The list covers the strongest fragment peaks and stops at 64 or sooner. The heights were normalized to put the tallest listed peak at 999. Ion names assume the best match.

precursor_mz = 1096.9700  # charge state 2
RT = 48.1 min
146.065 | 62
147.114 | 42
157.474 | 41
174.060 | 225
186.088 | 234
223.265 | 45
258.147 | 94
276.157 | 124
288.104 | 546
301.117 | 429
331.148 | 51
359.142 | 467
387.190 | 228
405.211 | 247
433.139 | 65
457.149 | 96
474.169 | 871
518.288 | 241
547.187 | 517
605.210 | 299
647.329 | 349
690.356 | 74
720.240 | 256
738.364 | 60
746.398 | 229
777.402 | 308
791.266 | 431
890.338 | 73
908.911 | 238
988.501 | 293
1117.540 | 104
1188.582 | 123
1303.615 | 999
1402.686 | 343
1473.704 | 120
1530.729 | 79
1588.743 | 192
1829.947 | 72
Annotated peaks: y1 (147.114) | y2 (276.157) | y4 (518.288) | y5 (647.329) | y6 (746.398) | y8 (988.501) | y9 (1117.540) | y10 (1188.582) | y11 (1303.615) | y12 (1402.686) | y13 (1473.704) | y14 (1588.743) | b1 (174.060) | b2 (288.104) | b3 (359.142) | b4 (474.169) | b5 (605.210) | b6 (720.240) | b7 (791.266) | b8 (890.338) | y2-H2O (258.147) | y3-H2O (387.190) | y16-H2O(2+) (908.911) | b4-NH3 (457.149) | a1 (146.065) | a3 (331.148) | int(NA) (186.088) | int(NAD) (301.117) | int(ADMD) (433.139)
Peptide call: [Acetyl]-MNADMDAVDAENQVELEEK
Match confidence: 90%
Could also be: n/a
Elemental formula: C88H141N23O38S2; Precursor mass error: +0.2 ppm; Explained intensity: 84%; Bond coverage: 16 of 18; Protein: Short coiled-coil protein (SCOC, Q9UIL1); Protein's organism: Homo sapiens; Order not shown by the fragments: N12-Q13, L16-E17

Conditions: The origin of the sample is Homo sapiens. Fragmented by HCD.